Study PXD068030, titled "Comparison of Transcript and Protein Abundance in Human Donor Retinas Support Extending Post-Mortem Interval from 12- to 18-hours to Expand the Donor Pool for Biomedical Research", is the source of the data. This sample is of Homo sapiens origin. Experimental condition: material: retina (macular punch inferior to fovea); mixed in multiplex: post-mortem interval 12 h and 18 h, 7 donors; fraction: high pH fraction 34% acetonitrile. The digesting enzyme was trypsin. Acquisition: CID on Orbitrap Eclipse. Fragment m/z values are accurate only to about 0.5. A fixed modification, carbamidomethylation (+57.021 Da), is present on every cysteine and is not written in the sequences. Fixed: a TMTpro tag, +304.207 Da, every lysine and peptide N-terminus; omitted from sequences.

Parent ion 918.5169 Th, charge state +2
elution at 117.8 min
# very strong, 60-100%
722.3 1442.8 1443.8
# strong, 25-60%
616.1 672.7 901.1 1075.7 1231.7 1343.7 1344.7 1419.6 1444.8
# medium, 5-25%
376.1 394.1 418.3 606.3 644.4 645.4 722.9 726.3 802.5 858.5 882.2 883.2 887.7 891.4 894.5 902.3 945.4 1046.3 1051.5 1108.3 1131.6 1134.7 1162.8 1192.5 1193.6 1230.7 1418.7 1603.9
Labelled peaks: 394.1 is y3 +CNT, 606.3 is y5 +LV, 891.4 is y8 +ADV, 1192.5 is y11 +GPF, 1418.7 is y13 +LL, 418.3 is b1 +I, 644.4 is b3 +LL, 1131.6 is b8, 1230.7 is b9 +V, 1343.7 is b10 +L, 1442.8 is b11 +V, 376.1 is y3-H2O
Rank 1: ILLGPFADVLVCNT [0.99]
Mods: only the fixed ones
Molecular formula: C78[13C]7H139N17[15N]2O23S
Calculated monoisotopic mass: 1835.0187 Da
Precursor error: +0.3 ppm
Cleavages seen: 7 of 13